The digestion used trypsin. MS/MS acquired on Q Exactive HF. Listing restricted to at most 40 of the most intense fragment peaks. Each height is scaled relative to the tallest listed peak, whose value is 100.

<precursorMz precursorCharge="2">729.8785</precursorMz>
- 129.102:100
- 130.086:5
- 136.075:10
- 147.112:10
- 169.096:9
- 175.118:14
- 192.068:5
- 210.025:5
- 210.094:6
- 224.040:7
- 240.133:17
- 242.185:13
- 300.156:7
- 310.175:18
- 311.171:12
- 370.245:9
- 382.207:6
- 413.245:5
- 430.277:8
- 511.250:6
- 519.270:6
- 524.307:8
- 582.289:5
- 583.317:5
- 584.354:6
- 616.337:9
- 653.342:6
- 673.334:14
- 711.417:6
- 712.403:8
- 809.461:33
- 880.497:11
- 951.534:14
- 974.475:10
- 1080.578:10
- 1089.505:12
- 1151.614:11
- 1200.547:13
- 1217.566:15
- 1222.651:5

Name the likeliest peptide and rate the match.
IKQDGTYETIYK, probability 0.99

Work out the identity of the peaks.
y1-H2O at 129.10, y1-NH3 at 130.09, imm Y at 136.08, y1 at 147.11, b2 at 242.19, y2 at 310.18, b3 at 370.25, y4 at 524.31, y5 at 653.34, y11 2+ at 673.33, y8 at 974.48, y9 at 1089.51, y10-NH3 at 1200.55, y10 at 1217.57

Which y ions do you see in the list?
y1, y2, y4, y5, y8, y9, y10 and y11.